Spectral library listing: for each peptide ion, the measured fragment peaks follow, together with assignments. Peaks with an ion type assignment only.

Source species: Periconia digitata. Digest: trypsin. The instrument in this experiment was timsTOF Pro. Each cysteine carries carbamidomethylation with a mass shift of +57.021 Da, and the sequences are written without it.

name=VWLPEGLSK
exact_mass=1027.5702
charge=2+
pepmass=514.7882
idx          mz           I            Annotation
1            258.158      2            a2
2            284.124      2            PEG internal
3            286.153      7            b2
4            300.167      2            WL internal
5            404.250      13           y4
6            533.302      3            y5
7            612.320      1            y6-H2O
8            625.325      3            b5
9            630.343      100          y6
10           725.424      2            y7-H2O
11           743.426      74           y7
12           929.496      8            y8
$$$$
Chance of being right: 99%

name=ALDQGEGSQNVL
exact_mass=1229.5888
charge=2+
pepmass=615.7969
idx          mz           I            Annotation
1            315.127      3            QGE internal
2            387.157      5            GSQN internal
3            428.213      5            b4
4            467.219      4            b5-H2O
5            485.231      5            b5
6            597.245      9            b6-NH3
7            654.271      10           b7-NH3
8            671.297      10           b7
9            740.316      12           b8-H2O
10           758.322      16           b8
11           803.386      11           y8
12           868.372      11           b9-H2O
13           886.386      37           b9
14           982.418      7            b10-H2O
15           983.405      49           b10-NH3
16           1000.427     100          b10
17           1099.493     3            b11
$$$$
Chance of being right: 99%

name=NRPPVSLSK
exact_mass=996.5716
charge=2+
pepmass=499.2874
idx          mz           I            Annotation
1            271.150      2            b2
2            317.173      1            b6-H2O 2+
3            368.199      2            b3
4            434.256      2            y4
5            533.325      1            y5
6            564.312      2            b5
7            633.345      2            b6-H2O
8            651.348      21           b6
9            727.429      13           y7
10           736.441      8            a7
11           764.437      18           b7
12           823.471      4            a8
13           851.470      14           b8
14           997.565      100          p
$$$$
Chance of being right: 99%

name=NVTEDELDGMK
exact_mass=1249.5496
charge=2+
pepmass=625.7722
idx          mz           I            Annotation
1            426.194      1            b4-H2O
2            450.195      3            y4
3            563.280      3            y5
4            670.263      2            b6-H2O
5            807.350      19           y7
6            936.394      30           y8
7            1019.425     7            y9-H2O
8            1037.440     100          y9
$$$$
Chance of being right: 99%

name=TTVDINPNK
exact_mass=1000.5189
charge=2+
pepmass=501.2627
idx          mz           I            Annotation
1            175.108      1            a2
2            203.098      2            b2
3            261.156      1            y2
4            284.161      1            b3-H2O
5            343.160      2            DIN internal
6            358.205      7            y3
7            391.211      2            y7-H2O 2+
8            417.193      3            b4
9            440.211      2            DINP internal
10           450.737      2            y8 2+
11           472.249      9            y4
12           492.267      2            p-H2O 2+
13           530.277      2            b5
14           585.329      19           y5
15           626.316      2            b6-H2O
16           644.315      2            b6
17           683.319      4            y6-NH3
18           700.360      75           y6
19           782.394      4            y7-NH3
20           799.424      100          y7
21           882.465      2            y8-H2O
22           900.474      3            y8
$$$$
Chance of being right: 99%

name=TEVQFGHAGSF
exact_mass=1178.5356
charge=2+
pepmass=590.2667
idx          mz           I            Annotation
1            203.098      12           a2
2            231.093      7            b2
3            330.161      11           b3
4            381.169      6            y4
5            470.214      5            QFGH internal
6            475.226      12           y9 2+
7            518.234      8            y5
8            575.253      37           y6
9            605.279      6            b5
10           704.311      7            y7-H2O
11           722.320      99           y7
12           799.377      15           b7
13           832.364      34           y8-H2O
14           833.353      16           y8-NH3
15           850.379      63           y8
16           870.401      3            b8
17           927.407      10           b9
18           931.434      6            y9-H2O
19           932.414      19           y9-NH3
20           949.449      100          y9
21           1078.504     7            y10
$$$$
Chance of being right: 99%